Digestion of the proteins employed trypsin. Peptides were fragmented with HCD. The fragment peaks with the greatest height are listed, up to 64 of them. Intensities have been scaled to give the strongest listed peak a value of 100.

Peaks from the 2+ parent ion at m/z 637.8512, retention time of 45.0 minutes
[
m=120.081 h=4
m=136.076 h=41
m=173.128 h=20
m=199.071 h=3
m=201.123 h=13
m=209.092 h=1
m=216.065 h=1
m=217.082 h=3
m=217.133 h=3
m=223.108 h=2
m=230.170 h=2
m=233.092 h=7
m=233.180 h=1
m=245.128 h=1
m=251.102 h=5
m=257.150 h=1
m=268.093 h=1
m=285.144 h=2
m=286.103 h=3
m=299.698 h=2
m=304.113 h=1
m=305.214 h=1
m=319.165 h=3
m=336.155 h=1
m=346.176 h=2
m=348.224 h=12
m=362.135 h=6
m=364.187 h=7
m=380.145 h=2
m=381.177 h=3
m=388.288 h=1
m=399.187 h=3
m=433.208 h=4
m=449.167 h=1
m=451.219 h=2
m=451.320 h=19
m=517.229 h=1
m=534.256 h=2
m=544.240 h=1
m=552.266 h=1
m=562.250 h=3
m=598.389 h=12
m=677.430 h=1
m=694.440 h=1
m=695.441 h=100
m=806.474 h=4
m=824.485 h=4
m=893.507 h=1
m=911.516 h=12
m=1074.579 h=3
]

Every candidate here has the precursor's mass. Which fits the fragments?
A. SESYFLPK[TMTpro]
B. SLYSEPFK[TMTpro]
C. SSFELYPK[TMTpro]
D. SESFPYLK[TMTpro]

Answer: B (SLYSEPFK[TMTpro]). Ion types: b and y; matched: 3 for A, 9 for B, 1 for C and 3 for D.

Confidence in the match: very high
Assigned peaks:
695.441	y3
136.076	immonium Y
173.128	a2
451.320	y1
201.123	b2
598.389	y2
911.516	y5
233.092	YS-H2O internal
364.187	b3
362.135	YSE-H2O internal
251.102	YS internal
433.208	b4-H2O
824.485	y4
806.474	y4-H2O
120.081	immonium F
199.071	SE-H2O internal
562.250	b5-H2O
217.133	PF-CO internal
217.082	SE internal
1074.579	y6
223.108	YS-CO internal
380.145	YSE internal
451.219	b4
346.176	b3-H2O
245.128	PF internal
893.507	y5-H2O
305.214	cleaved tag
677.430	y3-H2O